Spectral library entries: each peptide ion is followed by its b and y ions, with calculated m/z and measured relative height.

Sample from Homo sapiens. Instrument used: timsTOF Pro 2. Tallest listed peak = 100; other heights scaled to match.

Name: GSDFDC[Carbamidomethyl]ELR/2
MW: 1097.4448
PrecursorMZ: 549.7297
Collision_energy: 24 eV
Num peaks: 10
260.088 31 b3
407.156 11 b4
417.246 41 y3
522.183 31 b5
577.276 24 y4
682.214 26 b6
692.303 100 y5
811.256 19 b7
839.372 21 y6
954.399 12 y7

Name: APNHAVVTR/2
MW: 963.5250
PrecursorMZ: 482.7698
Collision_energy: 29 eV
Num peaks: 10
375.235 52 y3
420.199 60 b4
474.303 20 y4
491.236 29 b5
545.341 100 y5
590.305 46 b6
682.399 40 y6
689.373 47 b7
790.421 20 b8
796.442 44 y7

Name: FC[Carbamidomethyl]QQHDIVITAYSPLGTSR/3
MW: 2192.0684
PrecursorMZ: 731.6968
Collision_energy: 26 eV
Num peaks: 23
262.151 32 y2
420.220 25 y4
514.735 42 b8 2+
526.772 99 y10 2+
571.277 58 b9 2+
583.314 32 y11 2+
621.800 60 b10 2+
630.357 46 y6
657.319 56 b11 2+
717.389 62 y7
738.851 44 b12 2+
782.367 43 b13 2+
816.309 22 b6
880.452 100 y8
915.946 54 b16 2+
929.393 25 b7
943.492 52 y17 2+
951.489 37 y9
966.470 34 b17 2+
1028.462 43 b8
1052.537 34 y10
1141.546 23 b9
1242.594 36 b10

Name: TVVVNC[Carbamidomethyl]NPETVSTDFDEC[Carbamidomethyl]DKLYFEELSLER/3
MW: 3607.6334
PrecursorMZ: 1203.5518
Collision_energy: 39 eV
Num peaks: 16
300.192 57 b3
399.260 85 b4
504.278 73 y4
513.303 62 b5
673.334 69 b6
746.404 50 y6
884.429 76 b8
1022.515 80 y8
1104.494 100 y17 2+
1198.534 64 y19 2+
1212.538 85 b21 2+
1298.592 78 y21 2+
1411.639 25 y23 2+
1548.676 53 y25 2+
1605.698 68 y26 2+
1655.232 93 y27 2+

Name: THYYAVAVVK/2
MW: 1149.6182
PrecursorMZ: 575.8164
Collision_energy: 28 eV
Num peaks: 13
239.114 100 b2
246.181 97 y2
345.250 60 y3
402.177 62 b3
515.355 76 y5
586.392 23 y6
636.278 50 b5
735.346 59 b6
749.456 76 y7
806.383 59 b7
905.452 28 b8
912.519 87 y8
1004.520 76 b9

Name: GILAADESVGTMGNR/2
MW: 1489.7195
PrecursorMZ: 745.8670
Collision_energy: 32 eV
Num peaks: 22
284.197 51 b3
346.183 49 y3
355.234 49 b4
426.271 48 b5
477.224 50 y4
541.298 27 b6
578.271 21 y5
635.293 100 y6
670.341 41 b7
734.361 29 y7
757.373 27 b8
821.393 48 y8
856.441 36 b9
913.463 30 b10
950.436 44 y9
1014.510 11 b11
1065.463 52 y10
1136.500 54 y11
1145.551 12 b12
1202.572 21 b13
1207.537 26 y12
1320.621 11 y13

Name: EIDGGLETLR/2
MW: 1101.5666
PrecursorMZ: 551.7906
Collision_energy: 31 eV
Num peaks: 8
389.251 21 y3
472.204 60 b5
518.293 68 y4
631.377 35 y5
688.399 46 y6
745.420 100 y7
860.447 67 y8
973.531 45 y9

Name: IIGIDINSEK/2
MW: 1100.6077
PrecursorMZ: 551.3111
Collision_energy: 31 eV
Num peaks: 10
227.175 37 b2
284.197 28 b3
363.187 21 y3
477.230 51 y4
512.308 28 b5
590.314 45 y5
705.341 29 y6
818.425 44 y7
875.447 100 y8
988.531 66 y9